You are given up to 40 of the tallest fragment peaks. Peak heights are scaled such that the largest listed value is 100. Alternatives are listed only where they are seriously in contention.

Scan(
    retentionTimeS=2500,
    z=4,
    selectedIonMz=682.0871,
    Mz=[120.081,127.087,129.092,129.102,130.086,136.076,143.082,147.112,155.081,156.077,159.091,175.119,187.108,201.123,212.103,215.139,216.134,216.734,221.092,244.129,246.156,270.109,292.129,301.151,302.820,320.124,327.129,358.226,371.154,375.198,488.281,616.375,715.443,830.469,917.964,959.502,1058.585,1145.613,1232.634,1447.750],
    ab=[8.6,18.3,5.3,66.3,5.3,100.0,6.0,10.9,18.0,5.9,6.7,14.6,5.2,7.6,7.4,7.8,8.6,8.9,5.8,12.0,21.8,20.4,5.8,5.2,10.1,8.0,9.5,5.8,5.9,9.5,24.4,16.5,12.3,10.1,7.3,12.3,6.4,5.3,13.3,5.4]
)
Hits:
1) AAYGPGDTSASSNVSKSSVEDVKLEAR (0.99)
Modified residues: none
Elemental formula: C113H185N33O45
Theoretical neutral mass: 2724.3202 Da
Error: -0.3 ppm
Bonds covered: 12 of 26
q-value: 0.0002
Measured neutral mass: 2724.319 Da
Labelled peaks: imm Y = 136.076, y4 = 488.281, y2 = 246.156, int(PGD) = 270.109, int(GP-CO) = 127.087, int(GP) = 155.081, y5 = 616.375, y1 = 175.119, y11 = 1232.634, y8 = 959.502, y6 = 715.443, y7 = 830.469, int(GPGD) = 327.129, y3 = 375.198, int(SK) = 216.134, int(GPG) = 212.103, y9 = 1058.585, b2 = 143.082, int(PGDT) = 371.154, int(YG) = 221.092, int(AYG) = 292.129, y6(2+) = 358.226, y10 = 1145.613, int(SNV) = 301.151, int(VS) = 187.108

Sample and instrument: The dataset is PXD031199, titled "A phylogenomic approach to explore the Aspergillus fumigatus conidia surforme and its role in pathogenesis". Conditions of this sample: material: conidial surface peptides (trypsin shaving); medium: potato dextrose agar. The protease here was trypsin. The instrument in this experiment was Q Exactive HF.